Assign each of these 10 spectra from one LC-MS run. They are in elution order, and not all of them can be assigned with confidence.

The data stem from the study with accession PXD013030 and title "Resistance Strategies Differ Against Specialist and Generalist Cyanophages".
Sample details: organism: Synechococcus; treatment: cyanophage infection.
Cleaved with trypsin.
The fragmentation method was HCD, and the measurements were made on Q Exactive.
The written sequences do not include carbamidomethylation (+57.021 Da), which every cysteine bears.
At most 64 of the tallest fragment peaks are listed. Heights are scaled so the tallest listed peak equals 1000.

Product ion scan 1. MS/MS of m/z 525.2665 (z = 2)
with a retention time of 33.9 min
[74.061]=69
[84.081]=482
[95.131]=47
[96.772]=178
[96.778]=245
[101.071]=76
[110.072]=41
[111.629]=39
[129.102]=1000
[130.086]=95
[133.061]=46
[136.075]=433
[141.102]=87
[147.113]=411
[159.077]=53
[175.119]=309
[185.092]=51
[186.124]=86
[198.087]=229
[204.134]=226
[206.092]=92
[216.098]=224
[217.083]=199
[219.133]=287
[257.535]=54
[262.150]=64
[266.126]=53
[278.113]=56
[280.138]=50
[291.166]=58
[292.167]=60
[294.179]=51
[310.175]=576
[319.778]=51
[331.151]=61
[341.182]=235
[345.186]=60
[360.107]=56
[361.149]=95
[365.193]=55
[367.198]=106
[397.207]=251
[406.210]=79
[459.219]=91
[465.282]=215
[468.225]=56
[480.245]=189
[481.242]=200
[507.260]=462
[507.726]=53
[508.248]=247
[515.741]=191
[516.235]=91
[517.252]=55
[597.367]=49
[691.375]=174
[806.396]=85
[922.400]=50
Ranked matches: unidentified

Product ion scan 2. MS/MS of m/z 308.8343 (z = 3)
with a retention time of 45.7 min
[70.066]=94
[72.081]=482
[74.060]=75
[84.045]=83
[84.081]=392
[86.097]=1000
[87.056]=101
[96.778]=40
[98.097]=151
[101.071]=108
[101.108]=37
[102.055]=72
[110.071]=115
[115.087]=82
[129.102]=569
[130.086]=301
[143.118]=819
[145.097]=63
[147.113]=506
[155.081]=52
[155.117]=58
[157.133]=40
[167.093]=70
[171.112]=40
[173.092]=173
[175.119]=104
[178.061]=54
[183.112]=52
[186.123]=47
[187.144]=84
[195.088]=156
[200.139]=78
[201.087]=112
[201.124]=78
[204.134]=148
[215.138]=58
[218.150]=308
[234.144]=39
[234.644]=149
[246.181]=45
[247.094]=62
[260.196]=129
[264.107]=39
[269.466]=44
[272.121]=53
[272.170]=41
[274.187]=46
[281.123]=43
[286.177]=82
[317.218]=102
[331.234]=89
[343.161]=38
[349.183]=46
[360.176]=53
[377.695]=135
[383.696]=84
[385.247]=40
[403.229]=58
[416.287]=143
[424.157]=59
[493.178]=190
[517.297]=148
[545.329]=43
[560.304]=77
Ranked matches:
#1 QVNLHDAK (long shot, 35%)
Peak annotations:
[70.066]=94 [unassigned]
[72.081]=482 [V immonium]
[74.060]=75 [y1(2+)]
[84.045]=83 [Q-NH3 immonium]
[84.081]=392 [K-NH3 immonium]
[86.097]=1000 [L/I immonium]
[87.056]=101 [N immonium]
[96.778]=40 [unassigned]
[98.097]=151 [unassigned]
[101.071]=108 [a1]
[101.108]=37 [K immonium]
[102.055]=72 [unassigned]
[110.071]=115 [H immonium]
[115.087]=82 [unassigned]
[129.102]=569 [y1-H2O]
[130.086]=301 [y1-NH3]
[143.118]=819 [unassigned]
[145.097]=63 [unassigned]
[147.113]=506 [y1]
[155.081]=52 [unassigned]
[155.117]=58 [unassigned]
[157.133]=40 [unassigned]
[167.093]=70 [y3(2+)]
[171.112]=40 [unassigned]
[173.092]=173 [unassigned]
[175.119]=104 [unassigned]
[178.061]=54 [unassigned]
[183.112]=52 [unassigned]
[186.123]=47 [unassigned]
[187.144]=84 [unassigned]
[195.088]=156 [unassigned]
[200.139]=78 [a2]
[201.087]=112 [unassigned]
[201.124]=78 [y2-NH3]
[204.134]=148 [unassigned]
[215.138]=58 [unassigned]
[218.150]=308 [y2]
[234.144]=39 [unassigned]
[234.644]=149 [unassigned]
[246.181]=45 [unassigned]
[247.094]=62 [unassigned]
[260.196]=129 [unassigned]
[264.107]=39 [unassigned]
[269.466]=44 [unassigned]
[272.121]=53 [unassigned]
[272.170]=41 [unassigned]
[274.187]=46 [unassigned]
[281.123]=43 [unassigned]
[286.177]=82 [unassigned]
[317.218]=102 [unassigned]
[331.234]=89 [unassigned]
[343.161]=38 [unassigned]
[349.183]=46 [y6(2+)]
[360.176]=53 [unassigned]
[377.695]=135 [unassigned]
[383.696]=84 [unassigned]
[385.247]=40 [unassigned]
[403.229]=58 [unassigned]
[416.287]=143 [unassigned]
[424.157]=59 [unassigned]
[493.178]=190 [unassigned]
[517.297]=148 [unassigned]
[545.329]=43 [unassigned]
[560.304]=77 [unassigned]

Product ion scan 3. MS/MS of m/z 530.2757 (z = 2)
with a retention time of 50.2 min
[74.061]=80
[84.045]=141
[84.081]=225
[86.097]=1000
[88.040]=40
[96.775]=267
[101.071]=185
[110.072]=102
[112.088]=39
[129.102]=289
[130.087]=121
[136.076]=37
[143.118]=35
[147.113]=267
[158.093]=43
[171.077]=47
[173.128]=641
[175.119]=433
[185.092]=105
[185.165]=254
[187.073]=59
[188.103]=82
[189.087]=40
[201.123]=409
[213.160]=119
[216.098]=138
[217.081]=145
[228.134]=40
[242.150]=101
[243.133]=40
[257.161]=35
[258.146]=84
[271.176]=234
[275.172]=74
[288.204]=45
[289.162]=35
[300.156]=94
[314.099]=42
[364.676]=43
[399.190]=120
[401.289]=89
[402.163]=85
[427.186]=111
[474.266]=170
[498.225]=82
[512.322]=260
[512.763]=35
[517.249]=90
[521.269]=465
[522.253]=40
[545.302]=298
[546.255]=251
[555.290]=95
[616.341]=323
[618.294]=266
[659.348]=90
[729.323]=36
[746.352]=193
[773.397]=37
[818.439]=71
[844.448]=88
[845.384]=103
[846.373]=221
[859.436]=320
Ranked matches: no confident match

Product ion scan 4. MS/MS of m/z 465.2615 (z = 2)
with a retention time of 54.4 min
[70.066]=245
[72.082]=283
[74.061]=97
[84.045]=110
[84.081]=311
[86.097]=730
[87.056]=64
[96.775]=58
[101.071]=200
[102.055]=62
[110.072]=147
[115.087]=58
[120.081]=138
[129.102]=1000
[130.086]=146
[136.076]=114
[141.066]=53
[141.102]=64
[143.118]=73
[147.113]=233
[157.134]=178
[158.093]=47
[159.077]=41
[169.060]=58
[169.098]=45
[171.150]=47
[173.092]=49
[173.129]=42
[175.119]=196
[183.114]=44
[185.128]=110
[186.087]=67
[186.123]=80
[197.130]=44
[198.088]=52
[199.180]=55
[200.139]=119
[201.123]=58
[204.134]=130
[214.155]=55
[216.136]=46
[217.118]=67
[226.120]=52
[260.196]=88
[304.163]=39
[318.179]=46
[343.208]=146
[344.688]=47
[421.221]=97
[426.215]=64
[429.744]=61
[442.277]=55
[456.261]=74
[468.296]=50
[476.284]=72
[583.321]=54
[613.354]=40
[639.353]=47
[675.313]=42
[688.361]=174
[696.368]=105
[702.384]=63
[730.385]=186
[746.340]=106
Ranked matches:
#1 AKFDAHLK (very likely, 90%)
Formula: C43H68N12O11 | Precursor mass error: -4.9 ppm
Peak annotations:
[70.066]=245 [unassigned]
[72.082]=283 [unassigned]
[74.061]=97 [unassigned]
[84.045]=110 [unassigned]
[84.081]=311 [K-NH3 immonium]
[86.097]=730 [L/I immonium]
[87.056]=64 [unassigned]
[96.775]=58 [unassigned]
[101.071]=200 [unassigned]
[102.055]=62 [unassigned]
[110.072]=147 [H immonium]
[115.087]=58 [unassigned]
[120.081]=138 [F immonium]
[129.102]=1000 [y1-H2O]
[130.086]=146 [y1-NH3]
[136.076]=114 [unassigned]
[141.066]=53 [unassigned]
[141.102]=64 [unassigned]
[143.118]=73 [unassigned]
[147.113]=233 [y1]
[157.134]=178 [unassigned]
[158.093]=47 [unassigned]
[159.077]=41 [unassigned]
[169.060]=58 [unassigned]
[169.098]=45 [unassigned]
[171.150]=47 [unassigned]
[173.092]=49 [unassigned]
[173.129]=42 [unassigned]
[175.119]=196 [unassigned]
[183.114]=44 [b2-NH3]
[185.128]=110 [unassigned]
[186.087]=67 [unassigned]
[186.123]=80 [unassigned]
[197.130]=44 [unassigned]
[198.088]=52 [unassigned]
[199.180]=55 [unassigned]
[200.139]=119 [b2]
[201.123]=58 [unassigned]
[204.134]=130 [unassigned]
[214.155]=55 [unassigned]
[216.136]=46 [unassigned]
[217.118]=67 [unassigned]
[226.120]=52 [unassigned]
[260.196]=88 [y2]
[304.163]=39 [unassigned]
[318.179]=46 [unassigned]
[343.208]=146 [unassigned]
[344.688]=47 [unassigned]
[421.221]=97 [unassigned]
[426.215]=64 [unassigned]
[429.744]=61 [y7(2+)]
[442.277]=55 [unassigned]
[456.261]=74 [precursor-H2O(2+)]
[468.296]=50 [y4]
[476.284]=72 [unassigned]
[583.321]=54 [y5]
[613.354]=40 [unassigned]
[639.353]=47 [unassigned]
[675.313]=42 [unassigned]
[688.361]=174 [unassigned]
[696.368]=105 [unassigned]
[702.384]=63 [unassigned]
[730.385]=186 [y6]
[746.340]=106 [unassigned]

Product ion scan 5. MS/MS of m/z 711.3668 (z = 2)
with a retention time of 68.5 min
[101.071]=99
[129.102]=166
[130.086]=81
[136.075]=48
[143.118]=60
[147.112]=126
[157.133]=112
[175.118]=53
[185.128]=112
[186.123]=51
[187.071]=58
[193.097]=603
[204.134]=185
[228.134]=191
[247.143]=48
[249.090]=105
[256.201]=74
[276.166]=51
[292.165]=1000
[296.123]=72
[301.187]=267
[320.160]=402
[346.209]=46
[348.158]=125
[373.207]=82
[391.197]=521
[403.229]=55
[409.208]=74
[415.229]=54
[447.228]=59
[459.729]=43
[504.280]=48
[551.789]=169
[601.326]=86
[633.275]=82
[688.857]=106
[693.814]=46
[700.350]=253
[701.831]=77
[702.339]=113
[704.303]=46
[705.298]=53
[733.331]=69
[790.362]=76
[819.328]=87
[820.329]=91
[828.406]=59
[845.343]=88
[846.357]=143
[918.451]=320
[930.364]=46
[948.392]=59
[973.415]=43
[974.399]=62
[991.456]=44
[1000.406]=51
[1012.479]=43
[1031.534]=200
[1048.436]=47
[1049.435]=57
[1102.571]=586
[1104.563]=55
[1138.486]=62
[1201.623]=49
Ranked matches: not identified

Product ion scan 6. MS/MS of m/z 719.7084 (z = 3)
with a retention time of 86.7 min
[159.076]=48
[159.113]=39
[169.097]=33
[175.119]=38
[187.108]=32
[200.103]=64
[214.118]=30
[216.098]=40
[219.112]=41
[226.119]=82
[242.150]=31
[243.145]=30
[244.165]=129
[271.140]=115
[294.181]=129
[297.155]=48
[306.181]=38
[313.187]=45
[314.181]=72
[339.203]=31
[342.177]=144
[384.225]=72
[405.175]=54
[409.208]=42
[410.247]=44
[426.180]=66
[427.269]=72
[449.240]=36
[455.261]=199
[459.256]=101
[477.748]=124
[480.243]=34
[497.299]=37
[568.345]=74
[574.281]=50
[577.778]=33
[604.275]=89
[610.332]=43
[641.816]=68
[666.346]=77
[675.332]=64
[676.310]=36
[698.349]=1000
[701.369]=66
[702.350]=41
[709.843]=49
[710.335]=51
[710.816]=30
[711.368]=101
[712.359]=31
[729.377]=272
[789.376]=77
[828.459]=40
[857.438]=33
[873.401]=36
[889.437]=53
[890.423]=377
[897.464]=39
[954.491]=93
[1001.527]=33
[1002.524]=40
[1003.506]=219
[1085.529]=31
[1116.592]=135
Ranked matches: no reliable match

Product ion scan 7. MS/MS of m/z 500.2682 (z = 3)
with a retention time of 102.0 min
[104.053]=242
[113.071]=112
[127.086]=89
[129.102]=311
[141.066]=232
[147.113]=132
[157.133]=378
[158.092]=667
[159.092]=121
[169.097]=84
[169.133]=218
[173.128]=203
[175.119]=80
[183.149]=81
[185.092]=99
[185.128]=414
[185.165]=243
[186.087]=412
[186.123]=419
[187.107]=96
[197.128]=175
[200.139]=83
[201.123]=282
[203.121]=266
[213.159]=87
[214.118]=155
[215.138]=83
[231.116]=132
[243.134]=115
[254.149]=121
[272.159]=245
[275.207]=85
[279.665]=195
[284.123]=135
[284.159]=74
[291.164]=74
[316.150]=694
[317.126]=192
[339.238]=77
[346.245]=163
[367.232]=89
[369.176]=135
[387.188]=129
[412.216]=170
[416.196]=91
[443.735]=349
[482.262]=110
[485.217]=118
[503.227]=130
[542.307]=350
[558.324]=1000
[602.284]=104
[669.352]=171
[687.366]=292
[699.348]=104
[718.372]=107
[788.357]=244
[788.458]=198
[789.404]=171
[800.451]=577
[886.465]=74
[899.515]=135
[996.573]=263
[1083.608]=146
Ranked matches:
#1 NAMVSPVLEPDAKK (near certain, 99%)
Formula: C65H111N17O21S | Precursor mass error: -2.2 ppm
Peak annotations:
[104.053]=242 [M immonium]
[113.071]=112 [unassigned]
[127.086]=89 [unassigned]
[129.102]=311 [y1-H2O]
[141.066]=232 [unassigned]
[147.113]=132 [y1]
[157.133]=378 [unassigned]
[158.092]=667 [a2]
[159.092]=121 [unassigned]
[169.097]=84 [int. VS-H2O]
[169.133]=218 [int. PV-CO]
[173.128]=203 [unassigned]
[175.119]=80 [unassigned]
[183.149]=81 [unassigned]
[185.092]=99 [int. SP]
[185.128]=414 [unassigned]
[185.165]=243 [int. VL-CO]
[186.087]=412 [b2]
[186.123]=419 [unassigned]
[187.107]=96 [int. VS]
[197.128]=175 [int. PV]
[200.139]=83 [int. AK]
[201.123]=282 [unassigned]
[203.121]=266 [int. MV-CO]
[213.159]=87 [int. VL]
[214.118]=155 [unassigned]
[215.138]=83 [int. LE-CO]
[231.116]=132 [int. MV]
[243.134]=115 [int. LE]
[254.149]=121 [unassigned]
[272.159]=245 [unassigned]
[275.207]=85 [y2]
[279.665]=195 [y5(2+)]
[284.123]=135 [int. PDA]
[284.159]=74 [int. VSP]
[291.164]=74 [unassigned]
[316.150]=694 [unassigned]
[317.126]=192 [b3]
[339.238]=77 [unassigned]
[346.245]=163 [y3]
[367.232]=89 [unassigned]
[369.176]=135 [unassigned]
[387.188]=129 [unassigned]
[412.216]=170 [int. PDAK]
[416.196]=91 [b4]
[443.735]=349 [unassigned]
[482.262]=110 [unassigned]
[485.217]=118 [b5-H2O]
[503.227]=130 [b5]
[542.307]=350 [y10(2+)]
[558.324]=1000 [y5]
[602.284]=104 [unassigned]
[669.352]=171 [y6-H2O]
[687.366]=292 [y6]
[699.348]=104 [b7]
[718.372]=107 [unassigned]
[788.357]=244 [unassigned]
[788.458]=198 [unassigned]
[789.404]=171 [unassigned]
[800.451]=577 [y7]
[886.465]=74 [unassigned]
[899.515]=135 [y8]
[996.573]=263 [y9]
[1083.608]=146 [y10]

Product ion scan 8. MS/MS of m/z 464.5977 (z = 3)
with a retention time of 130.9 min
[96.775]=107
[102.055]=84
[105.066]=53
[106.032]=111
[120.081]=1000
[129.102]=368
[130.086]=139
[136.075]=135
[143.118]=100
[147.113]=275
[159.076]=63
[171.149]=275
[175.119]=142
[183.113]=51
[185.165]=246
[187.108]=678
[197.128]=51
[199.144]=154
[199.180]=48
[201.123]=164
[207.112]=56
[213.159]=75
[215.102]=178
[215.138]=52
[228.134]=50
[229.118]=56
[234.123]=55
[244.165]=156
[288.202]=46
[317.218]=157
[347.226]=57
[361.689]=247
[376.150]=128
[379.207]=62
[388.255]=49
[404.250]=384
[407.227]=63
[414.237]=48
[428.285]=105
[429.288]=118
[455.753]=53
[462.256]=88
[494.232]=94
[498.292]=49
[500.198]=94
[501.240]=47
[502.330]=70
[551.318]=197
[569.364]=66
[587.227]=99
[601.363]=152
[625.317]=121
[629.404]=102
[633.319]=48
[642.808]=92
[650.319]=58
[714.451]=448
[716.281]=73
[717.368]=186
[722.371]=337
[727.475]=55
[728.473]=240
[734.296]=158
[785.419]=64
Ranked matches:
#1 VKVELTPYDLSK (very likely, 95%)
Formula: C64H106N14O20 | Precursor mass error: +0.4 ppm
Peak annotations:
[96.775]=107 [unassigned]
[102.055]=84 [E immonium]
[105.066]=53 [unassigned]
[106.032]=111 [unassigned]
[120.081]=1000 [unassigned]
[129.102]=368 [y1-H2O]
[130.086]=139 [y1-NH3]
[136.075]=135 [Y immonium]
[143.118]=100 [unassigned]
[147.113]=275 [y1]
[159.076]=63 [unassigned]
[171.149]=275 [unassigned]
[175.119]=142 [unassigned]
[183.113]=51 [unassigned]
[185.165]=246 [unassigned]
[187.108]=678 [unassigned]
[197.128]=51 [unassigned]
[199.144]=154 [unassigned]
[199.180]=48 [unassigned]
[201.123]=164 [unassigned]
[207.112]=56 [unassigned]
[213.159]=75 [unassigned]
[215.102]=178 [unassigned]
[215.138]=52 [unassigned]
[228.134]=50 [unassigned]
[229.118]=56 [unassigned]
[234.123]=55 [unassigned]
[244.165]=156 [unassigned]
[288.202]=46 [unassigned]
[317.218]=157 [unassigned]
[347.226]=57 [y3]
[361.689]=247 [y6(2+)]
[376.150]=128 [unassigned]
[379.207]=62 [unassigned]
[388.255]=49 [unassigned]
[404.250]=384 [unassigned]
[407.227]=63 [unassigned]
[414.237]=48 [unassigned]
[428.285]=105 [unassigned]
[429.288]=118 [unassigned]
[455.753]=53 [unassigned]
[462.256]=88 [y4]
[494.232]=94 [unassigned]
[498.292]=49 [unassigned]
[500.198]=94 [unassigned]
[501.240]=47 [unassigned]
[502.330]=70 [unassigned]
[551.318]=197 [unassigned]
[569.364]=66 [b5]
[587.227]=99 [unassigned]
[601.363]=152 [unassigned]
[625.317]=121 [y5]
[629.404]=102 [unassigned]
[633.319]=48 [unassigned]
[642.808]=92 [unassigned]
[650.319]=58 [unassigned]
[714.451]=448 [unassigned]
[716.281]=73 [unassigned]
[717.368]=186 [unassigned]
[722.371]=337 [y6]
[727.475]=55 [unassigned]
[728.473]=240 [unassigned]
[734.296]=158 [unassigned]
[785.419]=64 [unassigned]

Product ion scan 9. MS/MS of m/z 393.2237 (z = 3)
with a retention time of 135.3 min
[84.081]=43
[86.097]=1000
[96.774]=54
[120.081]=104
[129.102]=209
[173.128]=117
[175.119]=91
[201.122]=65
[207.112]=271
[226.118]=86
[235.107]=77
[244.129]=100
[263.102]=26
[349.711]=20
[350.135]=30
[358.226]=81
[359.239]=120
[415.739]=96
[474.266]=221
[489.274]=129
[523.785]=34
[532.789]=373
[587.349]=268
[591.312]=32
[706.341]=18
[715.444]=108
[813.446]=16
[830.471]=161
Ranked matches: unidentified

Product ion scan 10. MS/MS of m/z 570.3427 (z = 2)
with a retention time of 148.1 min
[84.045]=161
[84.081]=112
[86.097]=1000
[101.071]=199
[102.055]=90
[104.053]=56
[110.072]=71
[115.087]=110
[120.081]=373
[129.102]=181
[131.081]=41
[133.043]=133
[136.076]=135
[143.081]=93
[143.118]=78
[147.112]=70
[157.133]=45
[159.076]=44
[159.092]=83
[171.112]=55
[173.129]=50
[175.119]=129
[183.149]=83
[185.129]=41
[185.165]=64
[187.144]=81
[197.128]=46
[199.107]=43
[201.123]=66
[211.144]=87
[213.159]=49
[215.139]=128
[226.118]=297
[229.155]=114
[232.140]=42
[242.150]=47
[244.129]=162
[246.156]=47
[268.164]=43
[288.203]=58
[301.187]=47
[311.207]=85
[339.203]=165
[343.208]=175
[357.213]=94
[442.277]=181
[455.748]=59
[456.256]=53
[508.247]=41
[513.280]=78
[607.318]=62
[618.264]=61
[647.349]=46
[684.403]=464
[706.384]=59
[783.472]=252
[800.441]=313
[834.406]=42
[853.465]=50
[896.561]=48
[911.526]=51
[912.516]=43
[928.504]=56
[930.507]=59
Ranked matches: none found